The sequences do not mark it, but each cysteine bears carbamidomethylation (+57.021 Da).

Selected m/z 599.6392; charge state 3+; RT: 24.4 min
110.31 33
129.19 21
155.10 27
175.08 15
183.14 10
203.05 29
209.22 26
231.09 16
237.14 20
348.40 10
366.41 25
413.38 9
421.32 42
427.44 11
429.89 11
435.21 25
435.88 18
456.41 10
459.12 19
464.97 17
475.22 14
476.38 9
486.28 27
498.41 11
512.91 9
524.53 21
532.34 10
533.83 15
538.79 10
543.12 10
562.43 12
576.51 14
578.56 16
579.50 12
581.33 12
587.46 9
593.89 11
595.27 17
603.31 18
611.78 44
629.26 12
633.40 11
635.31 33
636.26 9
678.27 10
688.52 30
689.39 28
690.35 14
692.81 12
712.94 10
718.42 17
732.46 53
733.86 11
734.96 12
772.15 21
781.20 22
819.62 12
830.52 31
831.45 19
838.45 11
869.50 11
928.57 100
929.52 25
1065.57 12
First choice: HVETQHHPIDTVLDR
Reliability: very high, 99%
Other possibilities: none found
Mods: none
Precursor error: -0.4 ppm
Bonds covered: 8 of 14
Observed mass: 1795.896 Da
Residues whose order the peaks leave open: E3-Q5, P8-I9, T11-D14
Labelled peaks:
  928.57 y8
  732.46 b6
  110.31 Imm-H
  830.52 y14++
  209.22 a2
  929.52 y8 iso1
  435.21 b7++
  781.20 y13++
  237.14 b2
  603.31 y5
  595.27 b5
  464.97 y8++
  718.42 y6
  175.08 y1
  1065.57 y9
  869.50 b7
  593.89 parent-H2O+++

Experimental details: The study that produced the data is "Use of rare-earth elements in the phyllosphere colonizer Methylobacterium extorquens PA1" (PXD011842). This sample is of Methylorubrum extorquens PA1 origin. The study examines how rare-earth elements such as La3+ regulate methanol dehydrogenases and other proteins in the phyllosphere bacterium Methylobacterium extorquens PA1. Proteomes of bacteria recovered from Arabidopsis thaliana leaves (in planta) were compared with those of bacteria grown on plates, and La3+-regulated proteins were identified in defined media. Sample details: strain: PA1; material: bacterial cells. Digestion: trypsin. Peptides were fragmented with HCD and the spectra were recorded on Orbitrap Fusion. The fragment scans are low resolution (about ±0.5 m/z).